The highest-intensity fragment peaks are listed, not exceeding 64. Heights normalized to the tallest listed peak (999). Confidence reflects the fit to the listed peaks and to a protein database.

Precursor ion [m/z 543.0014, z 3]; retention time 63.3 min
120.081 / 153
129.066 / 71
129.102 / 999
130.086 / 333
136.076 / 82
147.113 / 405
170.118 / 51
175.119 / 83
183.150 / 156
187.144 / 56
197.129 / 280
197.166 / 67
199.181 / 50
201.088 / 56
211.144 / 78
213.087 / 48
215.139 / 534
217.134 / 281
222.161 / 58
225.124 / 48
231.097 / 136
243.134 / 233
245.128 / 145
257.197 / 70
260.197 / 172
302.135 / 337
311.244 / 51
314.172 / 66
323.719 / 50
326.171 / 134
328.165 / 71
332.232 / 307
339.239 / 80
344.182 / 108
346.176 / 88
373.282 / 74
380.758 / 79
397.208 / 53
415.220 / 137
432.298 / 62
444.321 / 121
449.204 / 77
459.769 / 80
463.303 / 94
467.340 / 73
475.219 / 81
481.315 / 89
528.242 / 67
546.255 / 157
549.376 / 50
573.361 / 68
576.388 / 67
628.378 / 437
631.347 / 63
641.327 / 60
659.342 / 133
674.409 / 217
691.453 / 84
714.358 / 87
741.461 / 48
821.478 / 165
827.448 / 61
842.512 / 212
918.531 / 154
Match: EIKKPLPFTEALIK
ID confidence: high, 99%
Other possibilities: none
Mass error: +4.1 ppm | Cleavages seen: 9 of 13 | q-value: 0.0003 | Protein: Signal peptide peptidase SppA (sppA, Q73QY7) | Location: 550-563 | Taxon: Treponema denticola | Precursor neutral mass: 1625.982 Da
Fragment matches:
120.081 / 153 <F immonium>
129.066 / 71 <none>
129.102 / 999 <y1-H2O>
130.086 / 333 <y1-NH3>
136.076 / 82 <none>
147.113 / 405 <y1>
170.118 / 51 <none>
175.119 / 83 <none>
183.150 / 156 <none>
187.144 / 56 <y3²⁺>
197.129 / 280 <none>
197.166 / 67 <none>
199.181 / 50 <none>
201.088 / 56 <none>
211.144 / 78 <none>
213.087 / 48 <none>
215.139 / 534 <a2>
217.134 / 281 <none>
222.161 / 58 <none>
225.124 / 48 <b2-H2O>
231.097 / 136 <none>
243.134 / 233 <b2>
245.128 / 145 <none>
257.197 / 70 <none>
260.197 / 172 <y2>
302.135 / 337 <int. TEA>
311.244 / 51 <none>
314.172 / 66 <int. EAL>
323.719 / 50 <none>
326.171 / 134 <none>
328.165 / 71 <int. PFT-H2O>
332.232 / 307 <none>
339.239 / 80 <int. KPL>
344.182 / 108 <none>
346.176 / 88 <int. PFT>
373.282 / 74 <y3>
380.758 / 79 <none>
397.208 / 53 <none>
415.220 / 137 <int. TEAL>
432.298 / 62 <none>
444.321 / 121 <y4>
449.204 / 77 <int. FTEA>
459.769 / 80 <y8²⁺>
463.303 / 94 <none>
467.340 / 73 <none>
475.219 / 81 <int. PFTE>
481.315 / 89 <b4-H2O>
528.242 / 67 <none>
546.255 / 157 <int. PFTEA>
549.376 / 50 <none>
573.361 / 68 <y5>
576.388 / 67 <none>
628.378 / 437 <none>
631.347 / 63 <none>
641.327 / 60 <none>
659.342 / 133 <int. PFTEAL>
674.409 / 217 <y6>
691.453 / 84 <b6-H2O>
714.358 / 87 <none>
741.461 / 48 <none>
821.478 / 165 <y7>
827.448 / 61 <none>
842.512 / 212 <none>
918.531 / 154 <y8>

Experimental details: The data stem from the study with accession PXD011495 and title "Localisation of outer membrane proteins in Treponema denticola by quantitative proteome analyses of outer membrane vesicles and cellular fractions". The sample was taken from Treponema denticola ATCC 35405. Sample details: strain: ATCC 35405. For digestion, trypsin was used. Instrument and fragmentation method: Q Exactive, HCD.